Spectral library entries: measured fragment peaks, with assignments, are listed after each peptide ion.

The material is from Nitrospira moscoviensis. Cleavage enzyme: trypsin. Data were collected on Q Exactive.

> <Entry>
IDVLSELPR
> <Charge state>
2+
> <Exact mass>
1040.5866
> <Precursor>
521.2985
mz:74.060 | relInt:52
mz:84.045 | relInt:39 | annotation:Imm-E-H2O
mz:84.081 | relInt:57
mz:86.097 | relInt:999 | annotation:Imm-L/I
mz:87.044 | relInt:62
mz:87.079 | relInt:39
mz:89.060 | relInt:129
mz:91.058 | relInt:71
mz:112.087 | relInt:92 | annotation:Imm-R-NH3
mz:115.086 | relInt:91
mz:119.082 | relInt:35
mz:120.080 | relInt:277
mz:129.102 | relInt:70
mz:131.070 | relInt:36
mz:133.085 | relInt:239
mz:136.075 | relInt:117
mz:147.112 | relInt:44
mz:149.045 | relInt:38
mz:156.113 | relInt:82
mz:158.092 | relInt:138 | annotation:y1-NH3
mz:167.054 | relInt:127
mz:169.052 | relInt:35
mz:169.132 | relInt:224
mz:175.118 | relInt:862 | annotation:y1
mz:177.111 | relInt:47
mz:183.112 | relInt:51
mz:183.149 | relInt:59 | annotation:internal LP-CO
mz:185.164 | relInt:50
mz:187.107 | relInt:37
mz:197.128 | relInt:89
mz:199.181 | relInt:41
mz:201.123 | relInt:78 | annotation:a2
mz:207.113 | relInt:85
mz:211.144 | relInt:42 | annotation:internal LP
mz:219.149 | relInt:148
mz:223.063 | relInt:62
mz:228.170 | relInt:39
mz:229.116 | relInt:235 | annotation:b2
mz:235.106 | relInt:371
mz:246.156 | relInt:42
mz:247.143 | relInt:53
mz:255.145 | relInt:74 | annotation:y2-NH3
mz:271.175 | relInt:485
mz:271.203 | relInt:38
mz:272.171 | relInt:76 | annotation:y2
mz:278.152 | relInt:48
mz:288.201 | relInt:64
mz:299.060 | relInt:228
mz:301.057 | relInt:210
mz:328.186 | relInt:92 | annotation:b3
mz:346.975 | relInt:59
mz:348.191 | relInt:68
mz:385.254 | relInt:49 | annotation:y3
mz:417.030 | relInt:46
mz:432.219 | relInt:41
mz:434.239 | relInt:72
mz:488.291 | relInt:55
mz:505.274 | relInt:113
mz:514.293 | relInt:60 | annotation:y4
mz:601.328 | relInt:232 | annotation:y5
mz:714.410 | relInt:148 | annotation:y6
mz:813.474 | relInt:93 | annotation:y7
mz:836.251 | relInt:37
mz:928.502 | relInt:72 | annotation:y8
ID confidence: secure, 99%

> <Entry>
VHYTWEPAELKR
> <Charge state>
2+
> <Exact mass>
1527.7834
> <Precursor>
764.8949
mz:106.711 | relInt:48
mz:110.071 | relInt:430 | annotation:Imm-H
mz:112.005 | relInt:56
mz:129.102 | relInt:199
mz:136.075 | relInt:89 | annotation:Imm-Y
mz:164.118 | relInt:76
mz:166.061 | relInt:400
mz:175.118 | relInt:334 | annotation:y1
mz:194.795 | relInt:60
mz:209.139 | relInt:269 | annotation:a2
mz:220.106 | relInt:320
mz:237.133 | relInt:999 | annotation:b2
mz:262.879 | relInt:65
mz:273.133 | relInt:74 | annotation:internal HY-CO
mz:286.636 | relInt:67
mz:301.128 | relInt:206 | annotation:internal HY
mz:400.195 | relInt:309 | annotation:b3
mz:437.778 | relInt:69
mz:446.578 | relInt:83
mz:470.391 | relInt:104
mz:606.705 | relInt:77
mz:713.432 | relInt:407 | annotation:y6
mz:714.417 | relInt:100
mz:715.373 | relInt:63
mz:842.469 | relInt:82 | annotation:y7
mz:1002.468 | relInt:78
mz:1028.532 | relInt:217
mz:1129.591 | relInt:325 | annotation:y9
mz:1130.579 | relInt:196
mz:1292.647 | relInt:420 | annotation:y10
mz:1293.628 | relInt:277
ID confidence: secure, 99%

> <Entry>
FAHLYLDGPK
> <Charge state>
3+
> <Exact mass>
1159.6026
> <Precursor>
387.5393
mz:84.081 | relInt:167 | annotation:Imm-K-NH3
mz:86.097 | relInt:775 | annotation:Imm-L/I
mz:88.040 | relInt:31 | annotation:Imm-D
mz:89.060 | relInt:34
mz:98.984 | relInt:28
mz:103.054 | relInt:49
mz:110.071 | relInt:386 | annotation:Imm-H
mz:111.044 | relInt:27
mz:120.080 | relInt:999 | annotation:Imm-F
mz:127.086 | relInt:79 | annotation:internal GP-CO
mz:129.054 | relInt:73
mz:129.102 | relInt:139 | annotation:y1-H2O
mz:130.086 | relInt:54 | annotation:y1-NH3
mz:131.117 | relInt:28
mz:133.085 | relInt:28
mz:136.075 | relInt:301 | annotation:Imm-Y
mz:136.086 | relInt:30
mz:138.066 | relInt:31
mz:143.117 | relInt:27
mz:147.064 | relInt:106
mz:147.112 | relInt:89 | annotation:y1
mz:155.080 | relInt:56 | annotation:internal GP
mz:166.060 | relInt:53
mz:174.991 | relInt:21
mz:175.118 | relInt:31
mz:181.108 | relInt:87 | annotation:internal AH-CO
mz:192.076 | relInt:69
mz:209.102 | relInt:280 | annotation:internal AH
mz:223.155 | relInt:45 | annotation:internal HL-CO
mz:224.102 | relInt:24
mz:226.153 | relInt:66 | annotation:y2-H2O
mz:241.091 | relInt:25
mz:244.164 | relInt:127 | annotation:y2
mz:249.159 | relInt:22
mz:251.149 | relInt:73 | annotation:internal HL
mz:257.245 | relInt:24
mz:258.249 | relInt:44
mz:283.176 | relInt:21 | annotation:y3-H2O
mz:285.008 | relInt:19
mz:291.164 | relInt:27
mz:301.185 | relInt:419 | annotation:y3
mz:302.664 | relInt:86
mz:322.185 | relInt:72 | annotation:internal AHL
mz:338.159 | relInt:31 | annotation:b3-H2O
mz:351.661 | relInt:23
mz:355.068 | relInt:53
mz:356.170 | relInt:240 | annotation:b3
mz:398.201 | relInt:26 | annotation:y4-H2O
mz:411.161 | relInt:25
mz:416.212 | relInt:164 | annotation:y4
mz:424.230 | relInt:20
mz:440.717 | relInt:19
mz:441.257 | relInt:30 | annotation:a4
mz:469.255 | relInt:79 | annotation:b4
mz:471.756 | relInt:41 | annotation:y8(2+)
mz:474.211 | relInt:26
mz:507.270 | relInt:20 | annotation:y9(2+)
mz:511.283 | relInt:22 | annotation:y5-H2O
mz:529.294 | relInt:75 | annotation:y5
mz:604.317 | relInt:22 | annotation:a5
mz:632.312 | relInt:31 | annotation:b5
mz:692.357 | relInt:72 | annotation:y6
mz:787.424 | relInt:19 | annotation:y7-H2O
mz:805.443 | relInt:97 | annotation:y7
ID confidence: secure, 99%